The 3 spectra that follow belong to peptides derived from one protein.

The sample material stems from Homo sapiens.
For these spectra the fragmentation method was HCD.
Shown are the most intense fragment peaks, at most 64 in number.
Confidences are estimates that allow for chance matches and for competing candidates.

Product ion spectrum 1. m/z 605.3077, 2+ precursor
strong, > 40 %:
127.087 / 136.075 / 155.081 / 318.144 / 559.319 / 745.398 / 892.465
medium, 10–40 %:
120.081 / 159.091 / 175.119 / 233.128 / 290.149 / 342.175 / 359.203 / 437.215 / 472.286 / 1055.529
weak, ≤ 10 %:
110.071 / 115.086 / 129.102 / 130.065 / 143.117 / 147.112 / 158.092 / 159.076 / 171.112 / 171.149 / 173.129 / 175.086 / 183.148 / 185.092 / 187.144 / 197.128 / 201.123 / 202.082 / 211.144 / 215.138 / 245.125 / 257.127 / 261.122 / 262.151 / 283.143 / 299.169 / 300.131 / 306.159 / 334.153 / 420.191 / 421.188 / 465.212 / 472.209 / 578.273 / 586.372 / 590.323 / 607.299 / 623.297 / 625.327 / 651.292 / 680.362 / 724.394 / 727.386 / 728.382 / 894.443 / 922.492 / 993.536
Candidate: GPYFWSLPSR (very high)
Fragment matches:
ion	m/z
y1 +R	175.119
y2 +S	262.151
y3 +P	359.203
y4 +L	472.286
y5 +S	559.319
y6 +W	745.398
y7 +F	892.465
y8 +Y	1055.529
b2 +GP	155.081
b3 +Y	318.144
b4 +F	465.212
b5 +W	651.292
y1-NH3	158.092
y2-NH3	245.125
y3-NH3	342.175
y6-H2O	727.386
b3-H2O	300.131
a2	127.087
a3	290.149
a4	437.215
a5	623.297
int(SL-CO)	173.129
int(LP-CO)	183.148
int(PS)	185.092
int(SL)	201.123
int(LP)	211.144
int(PY-CO)	233.128
int(PY)	261.122
int(FW-CO)	306.159
int(FW)	334.153
int(FWS)	421.188
immonium F	120.081
immonium Y	136.075
immonium W	159.091

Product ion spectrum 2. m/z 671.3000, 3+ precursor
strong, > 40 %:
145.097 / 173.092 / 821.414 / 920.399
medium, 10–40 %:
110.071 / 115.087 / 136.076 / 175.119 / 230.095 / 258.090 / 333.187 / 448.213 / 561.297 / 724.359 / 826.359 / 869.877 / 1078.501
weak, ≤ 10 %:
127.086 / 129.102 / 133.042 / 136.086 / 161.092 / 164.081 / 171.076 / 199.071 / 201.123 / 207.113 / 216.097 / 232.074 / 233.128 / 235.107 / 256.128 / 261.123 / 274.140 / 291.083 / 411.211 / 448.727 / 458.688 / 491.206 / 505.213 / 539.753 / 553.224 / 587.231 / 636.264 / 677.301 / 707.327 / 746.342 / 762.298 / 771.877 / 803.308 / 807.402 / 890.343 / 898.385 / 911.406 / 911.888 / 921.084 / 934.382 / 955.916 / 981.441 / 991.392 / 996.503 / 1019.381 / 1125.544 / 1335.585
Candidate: TATSC[+57.0215]RPC[+57.0215]PC[+57.0215]PYIDASR (very high)
Fragment matches:
ion	m/z
y1 +R	175.119
y3 +AS	333.187
y4 +D	448.213
y5 +I	561.297
y6 +Y	724.359
y7 +P	821.414
y7²⁺	411.211
y8 +C[+57.0215]	981.441
y9 +P	1078.501
y9²⁺	539.753
y11 +PC[+57.0215]	1335.585
y12²⁺ +R	746.342
y13²⁺ +C[+57.0215]	826.359
y14²⁺ +S	869.877
y15²⁺ +T	920.399
y16²⁺ +A	955.916
b2 +TA	173.092
b3 +T	274.140
b6 +SC[+57.0215]R	677.301
b8 +PC[+57.0215]	934.382
y4-NH3²⁺	216.097
y6-NH3	707.327
y15-NH3²⁺	911.888
b3-H2O	256.128
b8-H2O²⁺	458.688
b10-H2O²⁺	587.231
a2	145.097
int(PC[+57.0215]-CO)	230.095
int(PY-CO)	233.128
int(PC[+57.0215])	258.090
int(PY)	261.123
immonium C(cam)	133.042
immonium Y	136.076

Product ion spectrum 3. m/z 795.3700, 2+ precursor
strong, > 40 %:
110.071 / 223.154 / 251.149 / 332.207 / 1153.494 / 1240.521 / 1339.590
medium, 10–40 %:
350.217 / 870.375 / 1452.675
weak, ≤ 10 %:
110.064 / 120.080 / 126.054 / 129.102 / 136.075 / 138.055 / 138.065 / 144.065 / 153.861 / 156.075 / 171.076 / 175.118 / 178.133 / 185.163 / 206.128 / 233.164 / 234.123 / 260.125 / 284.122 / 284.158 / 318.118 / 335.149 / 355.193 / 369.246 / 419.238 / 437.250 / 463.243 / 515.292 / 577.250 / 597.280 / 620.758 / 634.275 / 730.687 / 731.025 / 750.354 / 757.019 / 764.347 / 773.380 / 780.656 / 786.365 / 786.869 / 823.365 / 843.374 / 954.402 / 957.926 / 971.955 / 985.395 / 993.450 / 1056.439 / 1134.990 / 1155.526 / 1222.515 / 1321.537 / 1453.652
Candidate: HLVSPADSGEYVC[+57.0215]R (very high)
Fragment matches:
ion	m/z
y1 +R	175.118
y2 +C[+57.0215]	335.149
y4 +YV	597.280
y7 +SGE	870.375
y8 +D	985.395
y9 +A	1056.439
y10 +P	1153.494
y10²⁺	577.250
y11 +S	1240.521
y12 +V	1339.590
y13 +L	1452.675
b2 +HL	251.149
b3 +V	350.217
b4 +S	437.250
y11-H2O	1222.515
b3-H2O	332.207
b4-H2O	419.238
a2	223.154
prec-H2O²⁺	786.365
int(PAD)	284.122
int(VSP)	284.158
int(VSPA)	355.193
immonium H	110.071
immonium Y	136.075
prec-H2O²⁺ isotope	786.869

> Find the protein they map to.
Basement membrane-specific heparan sulfate proteoglycan core protein (HSPG2, P98160).